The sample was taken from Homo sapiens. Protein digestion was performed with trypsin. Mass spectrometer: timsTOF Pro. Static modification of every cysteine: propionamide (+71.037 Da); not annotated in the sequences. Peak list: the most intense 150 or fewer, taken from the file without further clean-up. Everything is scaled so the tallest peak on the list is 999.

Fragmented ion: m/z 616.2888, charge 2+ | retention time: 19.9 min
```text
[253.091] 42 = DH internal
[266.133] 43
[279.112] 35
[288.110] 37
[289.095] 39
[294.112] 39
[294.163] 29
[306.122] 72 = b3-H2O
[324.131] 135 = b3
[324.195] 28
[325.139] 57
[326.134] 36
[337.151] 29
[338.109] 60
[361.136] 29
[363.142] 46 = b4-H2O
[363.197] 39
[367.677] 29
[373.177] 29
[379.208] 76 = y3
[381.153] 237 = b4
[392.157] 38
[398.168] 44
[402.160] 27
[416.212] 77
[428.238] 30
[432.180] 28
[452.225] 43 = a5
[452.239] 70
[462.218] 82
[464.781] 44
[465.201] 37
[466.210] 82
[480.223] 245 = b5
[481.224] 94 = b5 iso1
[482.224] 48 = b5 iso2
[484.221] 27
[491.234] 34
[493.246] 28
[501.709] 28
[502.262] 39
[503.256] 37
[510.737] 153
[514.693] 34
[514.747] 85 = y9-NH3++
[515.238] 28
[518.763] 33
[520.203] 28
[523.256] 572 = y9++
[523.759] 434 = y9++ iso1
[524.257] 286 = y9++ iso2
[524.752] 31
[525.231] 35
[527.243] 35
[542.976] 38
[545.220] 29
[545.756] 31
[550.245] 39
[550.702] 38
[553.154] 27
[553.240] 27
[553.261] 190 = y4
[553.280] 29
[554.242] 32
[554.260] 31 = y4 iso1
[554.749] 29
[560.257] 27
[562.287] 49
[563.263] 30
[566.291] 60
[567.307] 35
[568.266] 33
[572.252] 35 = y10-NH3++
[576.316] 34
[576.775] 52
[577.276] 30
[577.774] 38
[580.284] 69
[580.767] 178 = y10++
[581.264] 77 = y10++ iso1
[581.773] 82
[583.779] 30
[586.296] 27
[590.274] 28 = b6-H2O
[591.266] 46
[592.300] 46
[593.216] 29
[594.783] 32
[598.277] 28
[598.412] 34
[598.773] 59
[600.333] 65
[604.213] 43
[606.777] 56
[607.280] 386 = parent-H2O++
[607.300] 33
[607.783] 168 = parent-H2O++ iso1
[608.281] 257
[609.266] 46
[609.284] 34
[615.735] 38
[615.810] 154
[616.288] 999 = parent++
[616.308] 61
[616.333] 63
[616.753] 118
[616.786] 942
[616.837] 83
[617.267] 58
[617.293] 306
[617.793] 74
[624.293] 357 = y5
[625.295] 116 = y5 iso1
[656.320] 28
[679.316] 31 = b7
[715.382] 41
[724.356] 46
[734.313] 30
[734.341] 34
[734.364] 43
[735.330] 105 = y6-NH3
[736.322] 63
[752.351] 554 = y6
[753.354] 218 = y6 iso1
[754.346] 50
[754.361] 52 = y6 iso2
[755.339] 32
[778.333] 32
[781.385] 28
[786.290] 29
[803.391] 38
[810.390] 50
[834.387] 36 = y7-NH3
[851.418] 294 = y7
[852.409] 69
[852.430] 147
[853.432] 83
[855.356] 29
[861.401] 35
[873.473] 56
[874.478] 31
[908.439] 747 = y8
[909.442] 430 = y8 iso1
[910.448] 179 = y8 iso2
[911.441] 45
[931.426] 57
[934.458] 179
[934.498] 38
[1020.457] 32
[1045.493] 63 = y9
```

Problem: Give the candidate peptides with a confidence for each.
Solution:
#1 ADHGVQACFGR 99%

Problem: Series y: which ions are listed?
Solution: y3, y4, y5, y6, y7, y8, y9 and y10.